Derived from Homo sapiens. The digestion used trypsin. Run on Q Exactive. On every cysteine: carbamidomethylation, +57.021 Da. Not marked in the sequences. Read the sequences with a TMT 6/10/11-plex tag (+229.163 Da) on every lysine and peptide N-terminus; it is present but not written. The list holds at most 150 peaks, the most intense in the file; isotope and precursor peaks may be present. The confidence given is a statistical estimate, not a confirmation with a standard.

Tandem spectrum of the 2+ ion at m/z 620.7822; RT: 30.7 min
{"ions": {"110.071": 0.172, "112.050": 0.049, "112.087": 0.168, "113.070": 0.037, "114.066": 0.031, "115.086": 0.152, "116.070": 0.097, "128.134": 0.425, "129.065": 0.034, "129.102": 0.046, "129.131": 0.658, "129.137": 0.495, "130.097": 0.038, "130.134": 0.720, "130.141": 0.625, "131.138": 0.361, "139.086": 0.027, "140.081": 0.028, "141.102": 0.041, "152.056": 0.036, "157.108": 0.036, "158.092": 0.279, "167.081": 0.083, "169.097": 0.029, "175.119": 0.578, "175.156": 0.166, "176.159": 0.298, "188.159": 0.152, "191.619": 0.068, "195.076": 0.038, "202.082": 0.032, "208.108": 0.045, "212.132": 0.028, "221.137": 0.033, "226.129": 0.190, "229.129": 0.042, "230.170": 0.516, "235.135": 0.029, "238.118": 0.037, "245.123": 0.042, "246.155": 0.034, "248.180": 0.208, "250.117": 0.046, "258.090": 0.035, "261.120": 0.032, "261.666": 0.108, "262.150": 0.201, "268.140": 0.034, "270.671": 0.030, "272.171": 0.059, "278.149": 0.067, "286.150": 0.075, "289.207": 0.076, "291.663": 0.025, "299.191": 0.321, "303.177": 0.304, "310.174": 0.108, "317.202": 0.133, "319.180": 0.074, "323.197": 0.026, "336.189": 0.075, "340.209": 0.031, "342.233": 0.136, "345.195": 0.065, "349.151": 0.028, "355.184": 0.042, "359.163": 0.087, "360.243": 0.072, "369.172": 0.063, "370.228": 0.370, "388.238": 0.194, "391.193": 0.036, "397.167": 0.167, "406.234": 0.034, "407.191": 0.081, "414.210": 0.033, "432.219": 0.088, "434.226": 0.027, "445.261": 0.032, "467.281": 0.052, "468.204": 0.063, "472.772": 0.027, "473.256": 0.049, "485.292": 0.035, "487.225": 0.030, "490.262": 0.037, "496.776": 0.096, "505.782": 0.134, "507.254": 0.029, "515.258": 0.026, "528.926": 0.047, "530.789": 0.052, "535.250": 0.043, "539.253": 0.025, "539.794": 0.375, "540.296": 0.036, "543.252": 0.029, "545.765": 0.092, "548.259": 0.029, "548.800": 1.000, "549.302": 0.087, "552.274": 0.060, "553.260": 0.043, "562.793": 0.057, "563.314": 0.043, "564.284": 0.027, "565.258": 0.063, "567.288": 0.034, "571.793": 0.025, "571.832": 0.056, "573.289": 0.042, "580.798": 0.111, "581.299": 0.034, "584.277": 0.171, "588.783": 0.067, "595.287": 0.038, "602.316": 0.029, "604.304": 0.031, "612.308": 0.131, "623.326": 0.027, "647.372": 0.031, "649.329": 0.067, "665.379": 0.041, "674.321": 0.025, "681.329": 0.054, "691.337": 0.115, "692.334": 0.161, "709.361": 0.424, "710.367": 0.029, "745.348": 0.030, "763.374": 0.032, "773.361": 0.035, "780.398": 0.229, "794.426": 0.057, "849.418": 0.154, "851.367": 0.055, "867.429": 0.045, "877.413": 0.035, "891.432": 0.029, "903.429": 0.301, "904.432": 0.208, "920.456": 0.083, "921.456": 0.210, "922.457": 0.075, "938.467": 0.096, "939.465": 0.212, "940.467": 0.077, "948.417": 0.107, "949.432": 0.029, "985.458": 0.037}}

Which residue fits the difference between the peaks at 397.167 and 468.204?
The gap amounts to 71.037; the matching residue is alanine (A) at residue mass 71.037.

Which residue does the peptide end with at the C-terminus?
That is arginine (R).

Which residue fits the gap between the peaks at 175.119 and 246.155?
Measured gap 71.036 versus residue mass 71.037: a match to alanine (A).

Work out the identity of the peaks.
175.12,y1
246.16,y2
303.18,y3
432.22,y4
773.36,y7
397.17,b1
468.20,b2
565.26,b3
157.11,y1-H2O
158.09,y1-NH3
229.13,y2-NH3
286.15,y3-NH3
414.21,y4-H2O
515.26,y5-CH4SO
612.31,y6-CH4SO
709.36,y7-CH4SO
780.40,y8-CH4SO
370.23,b2-H3PO4
467.28,b3-H3PO4
745.35,b5-CH4SO
369.17,a1
571.79,precursor-H3PO4++
588.78,precursor-CH4SO++
112.09,imm R-NH3
230.17,intact tag
128.13,tag reporter
129.13,tag reporter
129.14,tag reporter
130.13,tag reporter
130.14,tag reporter
131.14,tag reporter
710.37,y7-CH4SO isotope

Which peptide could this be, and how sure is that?
S(ph)APPM(ox)EGAR (prob. 99%)

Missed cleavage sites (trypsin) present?
It has none.

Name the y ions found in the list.
y1, y2, y3, y4 and y7.

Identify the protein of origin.
Prostate tumor-overexpressed gene 1 protein (PTOV1, Q86YD1), residues 53 to 61.

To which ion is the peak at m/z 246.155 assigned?
Peak m/z 246.155 -> y2: the last 2 residues (AR), charge 1+.